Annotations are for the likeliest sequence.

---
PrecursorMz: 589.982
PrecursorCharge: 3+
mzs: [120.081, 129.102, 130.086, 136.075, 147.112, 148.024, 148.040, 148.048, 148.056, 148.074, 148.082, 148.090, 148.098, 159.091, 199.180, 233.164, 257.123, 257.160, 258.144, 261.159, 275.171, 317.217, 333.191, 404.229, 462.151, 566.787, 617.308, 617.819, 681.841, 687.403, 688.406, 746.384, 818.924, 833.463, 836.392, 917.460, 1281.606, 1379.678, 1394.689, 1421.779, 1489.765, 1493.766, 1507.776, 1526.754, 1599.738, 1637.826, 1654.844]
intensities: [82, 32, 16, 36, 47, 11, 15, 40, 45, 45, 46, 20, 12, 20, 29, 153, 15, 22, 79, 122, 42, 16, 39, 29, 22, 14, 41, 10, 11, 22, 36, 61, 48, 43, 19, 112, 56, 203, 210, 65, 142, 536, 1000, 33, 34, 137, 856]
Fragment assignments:
imm. F 120.081
y1-H2O 129.102
y1-NH3 130.086
y1 147.112
a2 233.164
y2-H2O 257.160
y2-NH3 258.144
b2 261.159
y2 275.171
y14-H2O++ 818.924
y11 1281.606
y12 1394.689
y13-H2O 1489.765
b13 1493.766
y13 1507.776
y14-NH3 1637.826
y14 1654.844
Best hit: IFLLTNNNLLLADQK with a calcium ion in place of two protons (+37.947 Da) (unlocalised)
Confidence: 0.40
Could also be: something else (0.60)
Observed mass: 1766.924 Da

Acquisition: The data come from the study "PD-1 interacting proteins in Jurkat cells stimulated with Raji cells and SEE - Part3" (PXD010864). The sample under study is from Homo sapiens. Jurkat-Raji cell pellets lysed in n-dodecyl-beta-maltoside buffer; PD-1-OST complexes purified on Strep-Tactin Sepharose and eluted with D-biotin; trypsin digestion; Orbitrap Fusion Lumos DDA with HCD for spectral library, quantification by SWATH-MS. Sample conditions: strain: Jurkat T cells with Raji B cells; material: cell lysate; extract: Strep-Tactin affinity purification of PD-1 complexes. The protease here was trypsin. Tandem mass spectra were obtained on Orbitrap Fusion Lumos. The peak lists were processed by MaxQuant, which moves fragments of known charge to their 1+ m/z.